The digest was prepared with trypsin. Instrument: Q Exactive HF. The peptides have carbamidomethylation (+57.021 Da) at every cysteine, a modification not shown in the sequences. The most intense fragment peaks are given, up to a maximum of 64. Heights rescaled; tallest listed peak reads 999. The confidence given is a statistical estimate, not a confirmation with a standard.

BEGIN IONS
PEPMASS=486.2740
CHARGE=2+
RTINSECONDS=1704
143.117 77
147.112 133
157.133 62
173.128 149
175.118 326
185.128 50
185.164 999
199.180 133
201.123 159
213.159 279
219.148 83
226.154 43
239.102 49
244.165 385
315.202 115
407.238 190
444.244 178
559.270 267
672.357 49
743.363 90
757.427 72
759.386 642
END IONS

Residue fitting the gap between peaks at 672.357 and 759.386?
The interval measures 87.029 and matches serine (S), residue mass 87.032.

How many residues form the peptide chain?
Number of residues: 9.

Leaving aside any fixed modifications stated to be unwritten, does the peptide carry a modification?
Nope.

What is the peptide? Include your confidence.
VISLDEAPK
ID confidence: confident

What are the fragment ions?
ion	m/z
y1	147.112
y2	244.165
y3	315.202
y4	444.244
y5	559.270
y6	672.357
y7	759.386
b2	213.159
y2-18	226.154
a2	185.164
internal IS-28	173.128
internal IS	201.123

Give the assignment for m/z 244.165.
It is y2 at m/z 244.165: the last 2 residues (PK), charge 1+.

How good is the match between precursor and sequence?
The computed m/z is 486.2740; the error is therefore -0.1 ppm.

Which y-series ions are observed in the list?
y1, y2, y3, y4, y5, y6 and y7.

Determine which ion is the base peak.
m/z 185.164 is identified as a2, representing the first 2 residues (VI), charge 1+, minus CO.